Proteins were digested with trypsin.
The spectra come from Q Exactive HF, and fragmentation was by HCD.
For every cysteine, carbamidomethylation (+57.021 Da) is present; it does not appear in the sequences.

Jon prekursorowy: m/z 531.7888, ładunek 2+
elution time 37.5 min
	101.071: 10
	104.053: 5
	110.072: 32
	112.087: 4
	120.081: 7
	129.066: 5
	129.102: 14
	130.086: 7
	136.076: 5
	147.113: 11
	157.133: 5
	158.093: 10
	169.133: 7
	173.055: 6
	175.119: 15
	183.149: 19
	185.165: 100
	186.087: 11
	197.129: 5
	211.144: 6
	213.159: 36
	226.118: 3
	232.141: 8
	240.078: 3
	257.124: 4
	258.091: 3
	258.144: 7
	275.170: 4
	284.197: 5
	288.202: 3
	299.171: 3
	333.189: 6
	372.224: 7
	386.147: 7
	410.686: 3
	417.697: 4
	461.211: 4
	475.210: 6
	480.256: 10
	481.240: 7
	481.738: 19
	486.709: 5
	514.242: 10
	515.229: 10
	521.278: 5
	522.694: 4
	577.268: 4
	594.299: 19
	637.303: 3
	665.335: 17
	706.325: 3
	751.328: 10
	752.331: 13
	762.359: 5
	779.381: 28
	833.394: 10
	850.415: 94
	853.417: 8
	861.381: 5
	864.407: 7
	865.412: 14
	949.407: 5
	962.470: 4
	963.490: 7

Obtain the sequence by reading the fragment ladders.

At charge 2+, a precursor m/z of 531.7888 gives a neutral mass of 1061.563 Da.

y series | from C-terminus | start H2O + H+ (19.018):
y1 175.119: +156.101 = R
y2 232.141: +57.022 = G
y3 333.189: +101.048 = T
y4 480.256: +147.067 = F
y5 594.299: +114.043 = N
y6 665.335: +71.036 = A
y7 779.381: +114.046 = N
y8 850.415: +71.034 = A
Delta mass, final y ion to intact peptide (MH+): 212.16 = perhaps L/I + V (order unknown)

The b ions, taken from the N-terminus, build up from a proton (1.007):
b2 213.159: +212.152 = perhaps L/I + V (order unknown)
b3 284.197: +71.038 = A

What the steps support is {212.152}ANANFTGR; they leave the rest open.

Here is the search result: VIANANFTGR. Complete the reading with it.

212.152 = VI (calculated 212.152)
The peptide's calculated mass is 1061.562 Da.

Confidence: near certain, 99%
Peak labels: imm R-NH3 = 112.087, imm F = 120.081, y1-NH3+ = 158.093, y1+ = 175.119, a2+ = 185.165, internal AN = 186.087, b2+ = 213.159, y2+ = 232.141, internal ANA = 257.124, b3+ = 284.197, internal IAN = 299.171, y3+ = 333.189, y4+ = 480.256, y5-NH3+ = 577.268, y5+ = 594.299, y6+ = 665.335, y7-NH3+ = 762.359, y7+ = 779.381, y8-NH3+ = 833.394, y8+ = 850.415